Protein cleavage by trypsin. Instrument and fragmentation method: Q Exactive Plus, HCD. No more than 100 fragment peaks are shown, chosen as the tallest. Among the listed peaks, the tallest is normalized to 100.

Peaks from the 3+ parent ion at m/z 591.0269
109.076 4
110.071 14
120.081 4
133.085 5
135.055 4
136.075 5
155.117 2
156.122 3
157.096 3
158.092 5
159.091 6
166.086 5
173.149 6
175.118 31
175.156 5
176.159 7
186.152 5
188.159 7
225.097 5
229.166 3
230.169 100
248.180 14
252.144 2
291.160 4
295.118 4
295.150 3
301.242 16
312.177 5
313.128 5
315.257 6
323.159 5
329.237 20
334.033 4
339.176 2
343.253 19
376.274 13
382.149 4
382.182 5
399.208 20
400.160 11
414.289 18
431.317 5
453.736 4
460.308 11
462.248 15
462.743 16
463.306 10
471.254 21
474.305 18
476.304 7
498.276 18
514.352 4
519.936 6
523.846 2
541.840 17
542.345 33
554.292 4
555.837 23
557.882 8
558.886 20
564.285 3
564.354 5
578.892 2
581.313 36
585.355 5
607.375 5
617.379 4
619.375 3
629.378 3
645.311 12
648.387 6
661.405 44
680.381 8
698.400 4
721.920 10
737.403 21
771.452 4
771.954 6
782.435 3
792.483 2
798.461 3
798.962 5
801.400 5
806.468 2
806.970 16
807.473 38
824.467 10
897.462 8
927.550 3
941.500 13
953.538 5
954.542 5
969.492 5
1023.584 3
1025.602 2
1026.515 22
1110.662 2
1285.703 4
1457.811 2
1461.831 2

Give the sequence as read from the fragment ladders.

Precursor m/z 591.0269 at 3+ works out to 1770.059 Da neutral mass.

Starting from water plus a proton (19.018), the y series reads from the C-terminus:
y1 376.274: +357.256 = K(+229.16)
y2 463.306: +87.032 = S
y3 564.354: +101.048 = T
y4 661.405: +97.051 = P
y5 824.467: +163.062 = Y
Final y -> MH+: 946.60 = an unassigned stretch

Beginning at a proton (1.007), read the b ions from the N-terminus:
b1 329.237: +328.230 = V with the terminal +229.16
b2 476.304: +147.067 = F
b(n) 1110.662: +634.358 = an unassigned stretch

Joining the ladders at b 476.304 and y 824.467: 471.30 = a gap that could be K(+229.16) + N

What the steps support is [TMT6plex]-VF<471.30>YPTSK[TMT6plex]; they leave the rest open.

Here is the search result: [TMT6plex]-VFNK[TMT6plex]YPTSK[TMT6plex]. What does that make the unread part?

471.30 = NK[TMT6plex] (calculated 471.301)
Calculated mass 1770.065 Da; observed 1770.059 Da.

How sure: 99%
Fragment assignments: 120.081 immonium F | 136.075 immonium Y | 230.169 whole tag | 301.242 a1 | 329.237 b1 | 376.274 y1 | 463.306 y2 | 474.305 b4²⁺ | 476.304 b2 | 555.837 b5²⁺ | 564.354 y3 | 585.355 precursor-NH3³⁺ | 619.375 internal FNK[TMT6plex] | 648.387 y7²⁺ | 661.405 y4 | 698.400 b8²⁺ | 721.920 y8²⁺ | 782.435 internal FNK[TMT6plex]Y | 824.467 y5 | 1110.662 b5